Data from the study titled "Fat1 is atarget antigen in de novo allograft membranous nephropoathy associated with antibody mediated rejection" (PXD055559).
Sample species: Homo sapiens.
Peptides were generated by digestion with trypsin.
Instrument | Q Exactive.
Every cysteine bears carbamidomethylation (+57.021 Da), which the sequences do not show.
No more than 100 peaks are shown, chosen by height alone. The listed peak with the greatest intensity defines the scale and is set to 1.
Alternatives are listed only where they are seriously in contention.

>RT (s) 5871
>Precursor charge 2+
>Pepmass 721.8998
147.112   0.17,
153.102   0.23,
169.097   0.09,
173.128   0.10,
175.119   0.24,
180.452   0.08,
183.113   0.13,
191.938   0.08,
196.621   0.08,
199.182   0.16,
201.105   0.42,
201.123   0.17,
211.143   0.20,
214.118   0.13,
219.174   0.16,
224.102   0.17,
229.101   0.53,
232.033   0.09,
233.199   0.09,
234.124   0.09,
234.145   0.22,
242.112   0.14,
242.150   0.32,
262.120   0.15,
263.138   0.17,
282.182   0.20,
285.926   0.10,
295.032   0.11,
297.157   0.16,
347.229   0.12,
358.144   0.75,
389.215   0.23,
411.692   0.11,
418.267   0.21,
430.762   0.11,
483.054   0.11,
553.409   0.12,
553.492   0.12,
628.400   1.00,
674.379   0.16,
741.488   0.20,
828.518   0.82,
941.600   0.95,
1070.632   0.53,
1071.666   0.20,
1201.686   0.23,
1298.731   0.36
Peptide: GSPMEISLPIALSK
Probability correct: 0.99
Also possible: none close
Modifications: none; Chemical formula: C64H111N15O20S; Calculated monoisotopic mass: 1441.7851 Da; Error: -0.0 ppm; Protein's organism: Homo sapiens; Residues whose order the peaks leave open: G1-S2, P9-I10
Fragment annotation:
y1+: 147.112
int IS-CO: 173.128
int IS-H2O: 183.113
int PM-CO: 201.105
int IS: 201.123
int LP: 211.143
a3+: 214.118
b3-H2O+: 224.102
int PM: 229.101
y2+: 234.145
b3+: 242.112
int PIA: 282.182
y3+: 347.229
int PME: 358.144
y4+: 418.267
y6+: 628.400
y7+: 741.488
y8+: 828.518
y9+: 941.600
y10+: 1070.632
y11+: 1201.686
y12+: 1298.731